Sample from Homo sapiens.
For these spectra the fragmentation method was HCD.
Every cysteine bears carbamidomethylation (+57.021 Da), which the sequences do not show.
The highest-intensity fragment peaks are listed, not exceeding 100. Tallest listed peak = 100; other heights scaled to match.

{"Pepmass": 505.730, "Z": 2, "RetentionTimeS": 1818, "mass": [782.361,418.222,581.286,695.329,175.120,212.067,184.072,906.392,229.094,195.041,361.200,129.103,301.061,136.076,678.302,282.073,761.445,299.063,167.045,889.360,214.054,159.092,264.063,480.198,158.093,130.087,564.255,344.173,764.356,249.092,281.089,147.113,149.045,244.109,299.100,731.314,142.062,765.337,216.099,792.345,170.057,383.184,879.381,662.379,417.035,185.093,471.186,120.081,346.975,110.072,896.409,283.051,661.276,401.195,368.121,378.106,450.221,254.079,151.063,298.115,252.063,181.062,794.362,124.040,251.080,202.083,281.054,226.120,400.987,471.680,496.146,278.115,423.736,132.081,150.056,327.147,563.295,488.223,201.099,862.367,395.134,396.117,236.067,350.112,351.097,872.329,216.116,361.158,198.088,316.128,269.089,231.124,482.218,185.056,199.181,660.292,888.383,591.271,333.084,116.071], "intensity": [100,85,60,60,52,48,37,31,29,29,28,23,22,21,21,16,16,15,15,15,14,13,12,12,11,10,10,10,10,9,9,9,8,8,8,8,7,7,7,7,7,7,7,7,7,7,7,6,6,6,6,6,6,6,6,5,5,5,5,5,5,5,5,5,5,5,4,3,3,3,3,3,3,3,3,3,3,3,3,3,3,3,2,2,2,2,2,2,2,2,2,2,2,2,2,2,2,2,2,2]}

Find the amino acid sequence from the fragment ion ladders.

For the precursor at m/z 505.730 in charge state 2+, the neutral mass is 1009.445 Da.

y ions, from the C-terminus, starting at water plus a proton (19.018):
y1 175.120: +156.102 = R
y2 361.200: +186.080 = W
y3 418.222: +57.022 = G
y4 581.286: +163.064 = Y
y5 695.329: +114.043 = N
y6 782.361: +87.032 = S
y7 896.409: +114.048 = N
The whole peptide (MH+) lies 114.04 above the last y ion, matching N

Start at 1.007 (a proton) and follow the b series from the N-terminus:
b2 229.094: +228.087 = maybe M + P, or N + N; order not shown
b3 316.128: +87.034 = S

The sequence assigned to this spectrum is NNSNYGWR, and its computed mass is 1009.437 Da.

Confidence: probable, 90%
Peak annotations: 782.361 is y6 | 418.222 is y3 | 581.286 is y4 | 695.329 is y5 | 175.120 is y1 | 212.067 is b2-NH3 | 184.072 is internal-NS-H2O | 229.094 is b2 | 361.200 is y2 | 136.076 is Y immonium | 678.302 is y5-NH3 | 159.092 is W immonium | 158.093 is y1-NH3 | 564.255 is y4-NH3 | 344.173 is y2-NH3 | 764.356 is y6-H2O | 244.109 is internal-GW | 299.100 is b3-NH3 | 765.337 is y6-NH3 | 879.381 is y7-NH3 | 896.409 is y7 | 401.195 is y3-NH3 | 298.115 is b3-H2O | 202.083 is internal-NS | 278.115 is internal-NY | 201.099 is a2 | 216.116 is internal-GW-CO | 316.128 is b3